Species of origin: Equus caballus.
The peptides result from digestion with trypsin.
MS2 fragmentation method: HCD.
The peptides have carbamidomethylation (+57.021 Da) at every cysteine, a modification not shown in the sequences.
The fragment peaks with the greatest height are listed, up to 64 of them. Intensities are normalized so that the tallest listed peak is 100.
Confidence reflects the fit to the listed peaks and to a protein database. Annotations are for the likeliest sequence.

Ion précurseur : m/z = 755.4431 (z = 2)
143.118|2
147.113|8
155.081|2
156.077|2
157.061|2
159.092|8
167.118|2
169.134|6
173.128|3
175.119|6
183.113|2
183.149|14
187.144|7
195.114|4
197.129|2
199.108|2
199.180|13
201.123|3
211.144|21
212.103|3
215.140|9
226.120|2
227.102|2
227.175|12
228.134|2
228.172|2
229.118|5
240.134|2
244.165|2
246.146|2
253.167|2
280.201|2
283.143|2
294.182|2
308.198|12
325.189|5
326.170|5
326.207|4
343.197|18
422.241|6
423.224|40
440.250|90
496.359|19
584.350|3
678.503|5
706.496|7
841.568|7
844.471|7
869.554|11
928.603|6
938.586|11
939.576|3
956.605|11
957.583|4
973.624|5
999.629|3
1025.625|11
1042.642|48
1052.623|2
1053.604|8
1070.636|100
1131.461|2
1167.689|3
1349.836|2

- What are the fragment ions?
  246.146,y2+ +LN
343.197,y3+ +P
440.250,y4+ +P
227.175,b2+ +IL
496.359,b4+ +IR
706.496,b6+ +PL
869.554,b7+ +Y
956.605,b8+ +S
1070.636,b9+ +N
1167.689,b10+ +P
584.350,b10++
228.134,y2-H2O+
229.118,y2-NH3+
325.189,y3-H2O+
326.170,y3-NH3+
422.241,y4-H2O+
423.224,y4-NH3+
938.586,b8-H2O+
939.576,b8-NH3+
1052.623,b9-H2O+
1053.604,b9-NH3+
199.180,a2+
678.503,a6+
841.568,a7+
928.603,a8+
1042.642,a9+
167.118,int PP-CO
183.149,int PL-CO
195.114,int PP
211.144,int PL
212.103,int NP
308.198,int PPL

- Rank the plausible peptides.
  ILIRPLYSNPPLN - 0.99

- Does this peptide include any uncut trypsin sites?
  No.

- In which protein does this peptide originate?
  Aspartate aminotransferase, mitochondrial (GOT2, P08907), residues 281 to 293; number of other genes with the same peptide: 1.

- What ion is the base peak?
  Assignment for m/z 1070.636: b9+, i.e. the first 9 residues (ILIRPLYSN), charge 1+.

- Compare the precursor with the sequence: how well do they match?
  m/z (calc) = 755.4430; error = +0.1 ppm.